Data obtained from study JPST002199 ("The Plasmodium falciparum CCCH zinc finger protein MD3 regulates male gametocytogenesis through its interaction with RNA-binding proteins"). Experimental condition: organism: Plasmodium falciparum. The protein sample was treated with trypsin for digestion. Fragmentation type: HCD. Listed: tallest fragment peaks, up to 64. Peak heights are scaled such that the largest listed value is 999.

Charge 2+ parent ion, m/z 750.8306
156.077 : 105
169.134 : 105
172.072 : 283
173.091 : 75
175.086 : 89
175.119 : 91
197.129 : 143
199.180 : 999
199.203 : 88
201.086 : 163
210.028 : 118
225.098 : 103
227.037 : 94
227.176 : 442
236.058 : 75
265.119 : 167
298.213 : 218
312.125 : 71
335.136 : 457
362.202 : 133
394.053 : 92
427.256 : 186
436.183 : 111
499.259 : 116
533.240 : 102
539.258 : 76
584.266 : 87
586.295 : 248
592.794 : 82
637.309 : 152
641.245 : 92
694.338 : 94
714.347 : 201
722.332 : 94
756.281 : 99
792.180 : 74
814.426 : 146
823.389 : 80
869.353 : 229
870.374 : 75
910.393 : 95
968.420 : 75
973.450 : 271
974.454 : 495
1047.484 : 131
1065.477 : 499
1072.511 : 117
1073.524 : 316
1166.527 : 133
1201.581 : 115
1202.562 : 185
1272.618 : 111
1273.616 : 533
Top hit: NGYTPVLDC[Carbamidomethyl]HTSH [0.99]
Theoretical neutral mass: 1499.6463 Da; Precursor neutral mass: 1499.647 Da; Termini: one end was not made by the enzyme; Order taken from the database: N1-G2, C9-S12
Peak labels: 156.08: y1, 172.07: b2, 225.10: y2-18, 335.14: b3, 436.18: b4, 533.24: b5, 641.25: y5, 722.33: int. PVLDC[Carbamidomethyl]H, 756.28: y6, 869.35: y7, 968.42: y8, 1065.48: y9, 1166.53: y10